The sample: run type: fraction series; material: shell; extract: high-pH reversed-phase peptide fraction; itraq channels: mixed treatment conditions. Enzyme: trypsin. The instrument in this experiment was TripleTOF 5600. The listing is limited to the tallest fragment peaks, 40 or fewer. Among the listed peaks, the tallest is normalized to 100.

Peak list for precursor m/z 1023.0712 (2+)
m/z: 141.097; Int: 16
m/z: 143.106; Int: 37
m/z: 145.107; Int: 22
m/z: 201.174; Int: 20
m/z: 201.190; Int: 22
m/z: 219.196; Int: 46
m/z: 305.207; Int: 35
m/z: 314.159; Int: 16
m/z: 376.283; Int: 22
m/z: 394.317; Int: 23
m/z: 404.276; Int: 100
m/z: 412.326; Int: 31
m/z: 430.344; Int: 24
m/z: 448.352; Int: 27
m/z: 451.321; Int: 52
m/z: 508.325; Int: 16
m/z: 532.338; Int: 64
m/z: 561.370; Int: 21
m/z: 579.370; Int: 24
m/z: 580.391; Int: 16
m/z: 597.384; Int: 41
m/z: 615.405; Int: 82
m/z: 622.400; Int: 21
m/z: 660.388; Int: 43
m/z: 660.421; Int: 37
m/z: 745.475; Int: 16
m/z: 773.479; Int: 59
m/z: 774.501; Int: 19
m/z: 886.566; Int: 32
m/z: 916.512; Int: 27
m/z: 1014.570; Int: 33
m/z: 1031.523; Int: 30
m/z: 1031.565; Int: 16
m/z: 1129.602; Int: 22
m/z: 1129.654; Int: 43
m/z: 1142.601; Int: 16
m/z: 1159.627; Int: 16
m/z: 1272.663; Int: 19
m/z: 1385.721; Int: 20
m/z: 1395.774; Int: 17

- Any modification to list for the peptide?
  Yes - an iTRAQ 8-plex tag on the N-terminus and an iTRAQ 8-plex tag on K12.

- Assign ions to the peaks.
  y1 (451.321), y5 (916.512), y6 (1031.565), y7 (1159.627), b1 (404.276), b2 (532.338), b3 (660.388), b4 (773.479), b5 (886.566), b7 (1129.654), y7-NH3 (1142.601), a1 (376.283), precursor-NH3++ (1014.570)

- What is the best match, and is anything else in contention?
  1) [iTRAQ8plex]-VQQLLQDFFNGK[iTRAQ8plex]	0.99

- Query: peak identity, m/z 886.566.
  The peak at m/z 886.566 is assigned to b5, which represents the first 5 residues (VQQLL), charge 1+.

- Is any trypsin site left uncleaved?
  The peptide contains none.